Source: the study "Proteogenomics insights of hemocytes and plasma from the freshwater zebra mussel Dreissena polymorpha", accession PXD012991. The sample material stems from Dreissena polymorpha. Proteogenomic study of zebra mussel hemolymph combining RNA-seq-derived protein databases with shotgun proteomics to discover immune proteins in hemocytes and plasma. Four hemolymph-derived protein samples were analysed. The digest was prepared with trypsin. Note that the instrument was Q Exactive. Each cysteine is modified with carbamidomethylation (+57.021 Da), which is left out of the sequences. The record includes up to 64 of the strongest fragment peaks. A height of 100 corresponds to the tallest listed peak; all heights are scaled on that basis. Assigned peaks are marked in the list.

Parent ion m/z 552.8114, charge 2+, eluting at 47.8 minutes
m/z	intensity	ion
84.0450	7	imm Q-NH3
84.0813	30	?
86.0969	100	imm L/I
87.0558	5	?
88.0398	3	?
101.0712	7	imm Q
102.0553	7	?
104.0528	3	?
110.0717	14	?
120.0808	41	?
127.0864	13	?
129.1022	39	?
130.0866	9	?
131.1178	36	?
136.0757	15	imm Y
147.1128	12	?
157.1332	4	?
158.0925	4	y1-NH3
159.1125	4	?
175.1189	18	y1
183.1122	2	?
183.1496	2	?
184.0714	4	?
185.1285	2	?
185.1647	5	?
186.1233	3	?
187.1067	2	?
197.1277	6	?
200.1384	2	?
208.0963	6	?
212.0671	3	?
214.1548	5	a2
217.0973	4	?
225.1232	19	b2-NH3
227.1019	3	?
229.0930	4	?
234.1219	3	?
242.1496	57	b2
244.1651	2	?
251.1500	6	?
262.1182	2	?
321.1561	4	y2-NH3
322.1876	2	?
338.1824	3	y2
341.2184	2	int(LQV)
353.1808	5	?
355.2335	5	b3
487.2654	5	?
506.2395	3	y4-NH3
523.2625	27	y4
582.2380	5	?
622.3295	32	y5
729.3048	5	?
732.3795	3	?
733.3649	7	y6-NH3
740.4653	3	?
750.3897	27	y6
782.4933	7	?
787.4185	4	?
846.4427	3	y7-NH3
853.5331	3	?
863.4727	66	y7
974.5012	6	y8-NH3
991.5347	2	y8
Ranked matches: {"LQLQVGQYR": 0.99}
PTMs: none | Chemical formula: C49H81N15O14 | Monoisotopic mass: 1103.6087 Da | Error: -0.4 ppm | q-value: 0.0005 | Protein match: Uncharacterized protein (DPMN_088340, A0A9D4QX75) | Location: 741-749 | Protein's organism: Dreissena polymorpha | Precursor neutral mass: 1103.608 Da | Order not fixed by the main ion series: G6-Q7